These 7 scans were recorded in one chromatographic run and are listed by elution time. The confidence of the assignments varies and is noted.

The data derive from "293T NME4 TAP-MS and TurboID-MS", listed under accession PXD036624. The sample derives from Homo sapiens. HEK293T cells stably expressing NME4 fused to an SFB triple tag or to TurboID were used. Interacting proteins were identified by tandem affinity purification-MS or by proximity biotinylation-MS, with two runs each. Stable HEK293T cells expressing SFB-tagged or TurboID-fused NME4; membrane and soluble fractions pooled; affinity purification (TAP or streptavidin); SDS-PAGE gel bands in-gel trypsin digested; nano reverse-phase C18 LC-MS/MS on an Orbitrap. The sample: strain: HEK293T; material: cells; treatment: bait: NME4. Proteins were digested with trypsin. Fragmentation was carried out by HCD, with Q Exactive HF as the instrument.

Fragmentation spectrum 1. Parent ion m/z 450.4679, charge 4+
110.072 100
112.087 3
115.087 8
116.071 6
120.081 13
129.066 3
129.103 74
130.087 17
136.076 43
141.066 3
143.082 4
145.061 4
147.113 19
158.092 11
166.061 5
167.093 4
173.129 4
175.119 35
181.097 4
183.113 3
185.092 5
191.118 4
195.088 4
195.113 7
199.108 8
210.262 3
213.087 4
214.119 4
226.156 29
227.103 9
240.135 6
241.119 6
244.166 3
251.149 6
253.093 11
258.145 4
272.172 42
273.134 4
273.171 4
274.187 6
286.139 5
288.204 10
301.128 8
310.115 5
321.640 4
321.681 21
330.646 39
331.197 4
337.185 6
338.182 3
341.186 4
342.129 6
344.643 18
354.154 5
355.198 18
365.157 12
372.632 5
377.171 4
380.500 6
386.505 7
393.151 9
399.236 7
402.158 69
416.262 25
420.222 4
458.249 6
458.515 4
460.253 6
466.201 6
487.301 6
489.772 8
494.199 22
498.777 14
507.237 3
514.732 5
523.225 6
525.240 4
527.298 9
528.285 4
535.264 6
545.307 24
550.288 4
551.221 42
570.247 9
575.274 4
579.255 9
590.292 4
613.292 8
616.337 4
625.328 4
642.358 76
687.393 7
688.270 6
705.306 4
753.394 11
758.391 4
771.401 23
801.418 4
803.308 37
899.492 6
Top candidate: RGEEGHDPKEPEQLR plus a sodium ion in place of a proton (+21.982 Da), site not determined 90%
Protein: Heterogeneous nuclear ribonucleoprotein A3 (HNRNPA3, P51991)
Location: 21-35
Protein's organism: Homo sapiens
Peak labels: y1 +R = 175.119, y2 +L = 288.204, y3 +Q = 416.262, y4 +E = 545.307, y5 +P = 642.358, y5++ = 321.681, y6 +E = 771.401, y7 +K = 899.492, y8++ +P = 498.777, b3 +RGE[+21.9819] = 365.157, b4 +E = 494.199, b5 +G = 551.221, b6 +H = 688.270, b6++ = 344.643, b7 +D = 803.308, b7++ = 402.158, b9++ +PK = 514.732, b10++ +E = 579.255, b10+++ = 386.505, y1-NH3 = 158.092, y3-NH3 = 399.236, y4-H2O = 527.298, y4-NH3 = 528.285, y5-NH3 = 625.328, y6-H2O = 753.394, y8-H2O++ = 489.772, b7-H2O++ = 393.151, b10-H2O++ = 570.247, a4 = 466.201, a5 = 523.225, int. GH-CO = 167.093, int. DP-CO = 185.092, int. GH = 195.088, int. EP-CO = 199.108, int. DP = 213.087, int. PK = 226.156, int. EP = 227.103, int. KE-H2O = 240.135, int. HD = 253.093, int. KE = 258.145, int. GHD = 310.115, int. PKE-H2O = 337.185, int. PKE = 355.198, Imm-H = 110.072, Imm-R-NH3 = 112.087

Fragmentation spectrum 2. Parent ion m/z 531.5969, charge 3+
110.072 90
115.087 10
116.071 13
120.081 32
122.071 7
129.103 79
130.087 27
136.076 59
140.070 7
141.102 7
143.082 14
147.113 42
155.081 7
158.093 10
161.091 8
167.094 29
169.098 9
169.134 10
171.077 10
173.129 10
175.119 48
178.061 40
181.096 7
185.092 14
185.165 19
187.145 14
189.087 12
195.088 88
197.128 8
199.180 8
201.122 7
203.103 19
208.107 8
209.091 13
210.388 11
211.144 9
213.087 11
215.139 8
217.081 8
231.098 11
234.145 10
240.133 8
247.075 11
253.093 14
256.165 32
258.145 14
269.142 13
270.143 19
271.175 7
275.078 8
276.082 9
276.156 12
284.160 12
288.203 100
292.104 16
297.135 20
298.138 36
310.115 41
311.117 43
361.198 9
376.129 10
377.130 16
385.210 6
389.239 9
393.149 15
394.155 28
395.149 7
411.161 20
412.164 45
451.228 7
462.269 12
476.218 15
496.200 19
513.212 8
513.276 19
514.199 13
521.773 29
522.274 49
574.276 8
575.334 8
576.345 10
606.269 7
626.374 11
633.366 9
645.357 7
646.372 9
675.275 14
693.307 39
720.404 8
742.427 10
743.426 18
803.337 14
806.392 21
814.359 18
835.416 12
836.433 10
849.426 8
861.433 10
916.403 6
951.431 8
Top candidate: TETLPVHSTSYSNR isolated at M+1 40%; else MKETAENYLGHTAK 5%; else anything else 55%
Peak labels for the first candidate: y1 +R = 175.119, y8 = 951.431, y8++ = 476.218, y10++ +PV = 574.276, b2 +TE = 231.098, y1-NH3 = 158.093, b2-H2O = 213.087, a2 = 203.103, Imm-H = 110.072, Imm-Y = 136.076

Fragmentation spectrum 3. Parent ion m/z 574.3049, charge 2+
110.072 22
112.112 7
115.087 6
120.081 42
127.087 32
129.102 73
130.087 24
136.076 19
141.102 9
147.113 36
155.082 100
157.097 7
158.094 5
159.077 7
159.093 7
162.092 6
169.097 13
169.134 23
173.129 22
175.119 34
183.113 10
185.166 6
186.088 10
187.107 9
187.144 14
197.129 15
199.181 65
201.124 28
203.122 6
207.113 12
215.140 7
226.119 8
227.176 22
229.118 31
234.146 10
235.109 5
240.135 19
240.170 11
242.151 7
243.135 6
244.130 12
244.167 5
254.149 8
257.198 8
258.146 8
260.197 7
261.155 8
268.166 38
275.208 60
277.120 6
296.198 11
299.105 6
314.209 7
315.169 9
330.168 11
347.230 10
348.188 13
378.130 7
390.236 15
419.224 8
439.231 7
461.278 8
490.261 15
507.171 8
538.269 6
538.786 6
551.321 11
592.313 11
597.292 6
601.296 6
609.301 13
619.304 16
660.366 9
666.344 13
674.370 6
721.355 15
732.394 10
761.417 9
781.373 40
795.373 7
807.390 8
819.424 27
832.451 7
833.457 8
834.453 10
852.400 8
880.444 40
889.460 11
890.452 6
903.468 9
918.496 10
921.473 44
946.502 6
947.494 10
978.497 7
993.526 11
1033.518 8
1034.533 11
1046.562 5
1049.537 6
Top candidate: [+26.0157]-AGLVDDFEKK 75%; else anything else 25%
Peak labels: y1 +K = 147.113, y2 +K = 275.208, y4 +FE = 551.321, y5 +D = 666.344, y6 +D = 781.373, y7 +V = 880.444, y8 +L = 993.526, b2 +[+26.0157]-AG = 155.082, b3 +L = 268.166, b6 +VDD = 597.292, y1-H2O = 129.102, y1-NH3 = 130.087, y2-H2O = 257.198, y9-NH3 = 1033.518, a2 = 127.087, a3 = 240.170, int. DDF = 378.130, int. DDFE = 507.171, Imm-F = 120.081

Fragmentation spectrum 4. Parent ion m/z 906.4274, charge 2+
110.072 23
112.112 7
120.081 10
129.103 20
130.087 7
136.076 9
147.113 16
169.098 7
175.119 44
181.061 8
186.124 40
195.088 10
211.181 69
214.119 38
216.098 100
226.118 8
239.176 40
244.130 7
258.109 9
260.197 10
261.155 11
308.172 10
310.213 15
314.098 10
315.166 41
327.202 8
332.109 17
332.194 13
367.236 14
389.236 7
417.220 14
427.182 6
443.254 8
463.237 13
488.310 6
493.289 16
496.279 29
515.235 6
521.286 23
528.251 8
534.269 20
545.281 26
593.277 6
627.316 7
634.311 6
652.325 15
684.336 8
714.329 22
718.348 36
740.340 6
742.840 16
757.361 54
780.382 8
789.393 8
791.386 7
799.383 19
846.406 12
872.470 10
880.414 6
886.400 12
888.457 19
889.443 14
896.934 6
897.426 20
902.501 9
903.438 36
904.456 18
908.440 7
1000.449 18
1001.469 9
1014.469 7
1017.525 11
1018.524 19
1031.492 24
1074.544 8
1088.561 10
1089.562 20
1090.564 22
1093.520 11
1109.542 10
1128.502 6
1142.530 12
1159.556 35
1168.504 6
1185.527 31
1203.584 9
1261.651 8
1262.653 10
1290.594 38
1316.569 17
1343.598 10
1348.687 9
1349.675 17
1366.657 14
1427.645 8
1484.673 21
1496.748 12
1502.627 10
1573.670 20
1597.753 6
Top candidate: [+26.0157]-LVAGEMGQNEPDQGGQR 85%; else anything else 15%
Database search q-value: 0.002
Protein: 3-hydroxyacyl-CoA dehydrogenase type-2 (HSD17B10, Q99714)
Location: 131-147
Protein's organism: Homo sapiens
Peak labels: y1 +R = 175.119, y4 +GGQ = 417.220, y5 +Q = 545.281, y7 +PD = 757.361, y8 +E = 886.400, y9 +N = 1000.449, y10 +Q = 1128.502, y11 +G = 1185.527, y11++ = 593.277, y12 +M = 1316.569, y14 +GE = 1502.627, y15 +A = 1573.670, b2 +[+26.0157]-LV = 239.176, b3 +A = 310.213, b4 +G = 367.236, b5 +E = 496.279, b6 +M = 627.316, b7 +G = 684.336, y5-NH3 = 528.251, y7-NH3 = 740.340, y11-NH3 = 1168.504, b9-H2O = 908.440, a1 = 112.112, a2 = 211.181, prec-H2O++ = 897.426, int. AGE = 258.109

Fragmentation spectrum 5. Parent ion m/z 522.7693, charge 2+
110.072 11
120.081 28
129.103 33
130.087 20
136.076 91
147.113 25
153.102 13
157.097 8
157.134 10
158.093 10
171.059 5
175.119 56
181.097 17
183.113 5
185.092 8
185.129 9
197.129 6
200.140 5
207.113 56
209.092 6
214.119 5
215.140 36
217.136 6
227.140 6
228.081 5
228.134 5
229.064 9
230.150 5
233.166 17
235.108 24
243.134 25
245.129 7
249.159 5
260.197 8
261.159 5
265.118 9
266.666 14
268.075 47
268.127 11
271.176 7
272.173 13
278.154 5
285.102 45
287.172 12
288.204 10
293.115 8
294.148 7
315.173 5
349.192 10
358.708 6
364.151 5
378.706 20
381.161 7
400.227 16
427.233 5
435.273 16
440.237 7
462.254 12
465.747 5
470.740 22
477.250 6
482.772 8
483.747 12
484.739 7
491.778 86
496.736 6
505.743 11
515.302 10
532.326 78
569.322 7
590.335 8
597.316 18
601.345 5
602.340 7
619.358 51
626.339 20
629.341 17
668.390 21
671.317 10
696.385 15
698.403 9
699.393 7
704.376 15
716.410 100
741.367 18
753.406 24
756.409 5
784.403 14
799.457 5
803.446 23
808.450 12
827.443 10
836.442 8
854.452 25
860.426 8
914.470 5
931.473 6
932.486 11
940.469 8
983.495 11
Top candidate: NMT[-18.0106]PSPFLR 90%
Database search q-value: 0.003
Protein: Small ribosomal subunit protein mS25 (MRPS25, P82663)
Location: 69-77
Protein's organism: Homo sapiens
Peak labels: y1 +R = 175.119, y2 +L = 288.204, y3 +F = 435.273, y4 +P = 532.326, y4++ = 266.666, y5 +S = 619.358, y6 +P = 716.410, y6++ = 358.708, y7++ +T[-18.0106] = 400.227, y8++ +M = 465.747, y1-NH3 = 158.093, y2-NH3 = 271.176, y4-NH3 = 515.302, y5-H2O = 601.345, y6-H2O = 698.403, b2-H2O = 228.081, b2-NH3 = 229.064, Imm-F = 120.081

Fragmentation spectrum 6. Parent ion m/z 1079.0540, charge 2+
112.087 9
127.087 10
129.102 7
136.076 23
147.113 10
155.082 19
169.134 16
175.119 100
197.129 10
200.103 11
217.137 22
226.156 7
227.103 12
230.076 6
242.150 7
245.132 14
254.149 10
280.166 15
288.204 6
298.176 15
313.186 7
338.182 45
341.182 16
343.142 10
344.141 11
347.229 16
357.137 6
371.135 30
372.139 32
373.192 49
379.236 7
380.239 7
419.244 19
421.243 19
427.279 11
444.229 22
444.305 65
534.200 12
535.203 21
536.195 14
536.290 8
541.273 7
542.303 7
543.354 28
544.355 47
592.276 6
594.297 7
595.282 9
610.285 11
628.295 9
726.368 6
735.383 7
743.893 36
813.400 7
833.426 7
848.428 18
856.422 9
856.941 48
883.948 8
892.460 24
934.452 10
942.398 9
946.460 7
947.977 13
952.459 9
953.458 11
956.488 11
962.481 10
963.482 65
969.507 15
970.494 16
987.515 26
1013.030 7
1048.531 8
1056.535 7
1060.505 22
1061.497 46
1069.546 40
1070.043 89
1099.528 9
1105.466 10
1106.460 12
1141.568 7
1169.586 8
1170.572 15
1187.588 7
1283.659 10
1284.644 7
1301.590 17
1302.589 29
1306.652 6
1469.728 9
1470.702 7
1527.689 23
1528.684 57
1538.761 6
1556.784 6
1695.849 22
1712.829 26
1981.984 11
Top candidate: MLQAPESVLAEHYQDLRR isolated at M+1 99%
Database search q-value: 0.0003
Protein: Nucleoside diphosphate kinase, mitochondrial (NME4, O00746)
Location: 73-90
Protein's organism: Homo sapiens
Peak labels: y1 +R = 175.119, y3 +LR = 444.305, y7 = 987.515, y9 +AE = 1187.588, y9++ = 594.297, y12++ +SVL = 743.893, y14++ +PE = 856.941, y15++ +A = 892.460, y16++ +Q = 956.488, y17++ +L = 1013.030, b2 +ML = 245.132, b3 +Q = 373.192, b4 +A = 444.229, b8 = 856.422, b9 +L = 969.507, b11 +AE = 1169.586, b12 +H = 1306.652, b13 +Y = 1469.728, b17 = 1981.984, y3-NH3 = 427.279, y4-NH3 = 542.303, y6-NH3 = 833.426, y7-NH3 = 970.494, y8-NH3 = 1099.528, y9-NH3 = 1170.572, y10-NH3 = 1283.659, y12-NH3++ = 735.383, y14-NH3 = 1695.849, y14-NH3++ = 848.428, y15-NH3++ = 883.948, y16-NH3++ = 947.977, a2 = 217.137, prec-H2O++ = 1069.546, prec-NH3++ = 1070.043, int. QA = 200.103, int. PE = 227.103, int. LQ = 242.150, int. LQA = 313.186, Imm-R-NH3 = 112.087, Imm-Y = 136.076

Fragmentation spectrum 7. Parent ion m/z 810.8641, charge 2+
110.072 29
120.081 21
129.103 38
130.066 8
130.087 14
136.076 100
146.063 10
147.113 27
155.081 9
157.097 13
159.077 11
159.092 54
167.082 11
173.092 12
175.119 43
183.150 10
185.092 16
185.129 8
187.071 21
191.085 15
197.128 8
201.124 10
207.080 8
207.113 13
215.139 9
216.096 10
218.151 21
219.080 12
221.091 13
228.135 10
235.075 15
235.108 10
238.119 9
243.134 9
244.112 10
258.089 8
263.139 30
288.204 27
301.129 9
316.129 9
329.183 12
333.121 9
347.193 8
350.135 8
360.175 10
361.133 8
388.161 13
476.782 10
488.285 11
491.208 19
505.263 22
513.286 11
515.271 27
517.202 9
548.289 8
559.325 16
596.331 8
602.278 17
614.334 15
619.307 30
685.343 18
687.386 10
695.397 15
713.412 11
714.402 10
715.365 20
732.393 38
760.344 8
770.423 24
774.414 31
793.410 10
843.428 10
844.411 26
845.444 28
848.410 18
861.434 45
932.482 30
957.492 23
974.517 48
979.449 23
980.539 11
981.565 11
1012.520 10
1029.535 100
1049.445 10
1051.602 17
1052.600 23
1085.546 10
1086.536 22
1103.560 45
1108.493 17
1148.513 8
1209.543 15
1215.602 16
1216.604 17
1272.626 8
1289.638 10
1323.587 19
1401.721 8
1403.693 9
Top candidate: no confident match